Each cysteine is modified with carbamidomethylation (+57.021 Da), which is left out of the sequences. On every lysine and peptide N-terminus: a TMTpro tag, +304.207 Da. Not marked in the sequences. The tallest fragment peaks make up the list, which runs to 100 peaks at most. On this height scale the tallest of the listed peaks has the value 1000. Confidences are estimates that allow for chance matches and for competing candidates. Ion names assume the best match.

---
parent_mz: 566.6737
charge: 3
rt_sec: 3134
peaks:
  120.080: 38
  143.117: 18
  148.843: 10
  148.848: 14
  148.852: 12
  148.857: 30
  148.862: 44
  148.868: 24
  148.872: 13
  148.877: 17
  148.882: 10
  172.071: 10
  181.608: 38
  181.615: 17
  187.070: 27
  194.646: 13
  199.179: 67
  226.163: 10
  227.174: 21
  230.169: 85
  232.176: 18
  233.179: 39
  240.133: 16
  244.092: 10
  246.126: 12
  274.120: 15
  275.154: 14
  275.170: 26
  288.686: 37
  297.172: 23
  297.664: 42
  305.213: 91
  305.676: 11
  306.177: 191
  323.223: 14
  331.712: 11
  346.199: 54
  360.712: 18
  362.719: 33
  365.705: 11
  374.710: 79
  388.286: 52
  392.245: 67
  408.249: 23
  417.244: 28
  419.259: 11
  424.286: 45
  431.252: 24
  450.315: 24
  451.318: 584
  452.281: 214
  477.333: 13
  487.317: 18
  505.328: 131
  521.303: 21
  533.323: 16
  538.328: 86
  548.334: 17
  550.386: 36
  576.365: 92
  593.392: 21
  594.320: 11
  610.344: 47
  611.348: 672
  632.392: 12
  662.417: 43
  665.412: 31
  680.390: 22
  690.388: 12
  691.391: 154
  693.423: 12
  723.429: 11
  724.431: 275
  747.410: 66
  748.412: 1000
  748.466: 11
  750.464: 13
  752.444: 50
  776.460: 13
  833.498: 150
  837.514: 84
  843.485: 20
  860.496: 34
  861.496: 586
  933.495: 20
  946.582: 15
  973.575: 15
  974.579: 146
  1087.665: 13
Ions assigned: 451.318 = y1 +K | 226.163 = y1++ | 611.348 = y2 +C | 306.177 = y2++ | 724.431 = y3 +L | 362.719 = y3++ | 837.514 = y4 +L | 419.259 = y4++ | 392.245 = b1 +S | 505.328 = b2 +L | 576.365 = b3 +A | 691.391 = b4 +D | 748.412 = b5 +G | 861.496 = b6 +I | 974.579 = b7 +L | 1087.665 = b8 +L | 594.320 = y2-NH3 | 297.664 = y2-NH3++ | 487.317 = b2-H2O | 843.485 = b6-H2O | 477.333 = a2 | 833.498 = a6 | 946.582 = a7 | 187.070 = internal AD | 199.179 = internal IL-CO | 227.174 = internal IL | 244.092 = internal ADG | 246.126 = internal LC-CO | 274.120 = internal LC | 305.213 = whole tag
Assignment: SLADGILLCK
Match confidence: 0.99
Formula: C63[13C]14H134N14[15N]4O21S; Precursor mass error: -2.9 ppm; Matched intensity: 72%; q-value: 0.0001; Source protein: Plastin-1 (PLS1, Q14651); Position in protein: 158-167; Organism: Homo sapiens; Order not fixed by the main ion series: none

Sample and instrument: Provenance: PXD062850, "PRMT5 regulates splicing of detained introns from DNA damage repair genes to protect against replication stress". The biological material was derived from Homo sapiens. The study asks why Merkel cell carcinoma cells are sensitive to PRMT5 inhibition. Cells were treated with a PRMT5 inhibitor for 4, 8 or 12 days and profiled by multiplexed TMT proteomics, alongside CRISPR screening and transcriptome analysis of detained intron splicing. Sample details: material: Merkel cell carcinoma cells. The enzyme used for digestion was trypsin. Instrument = Orbitrap Eclipse; fragmentation = HCD.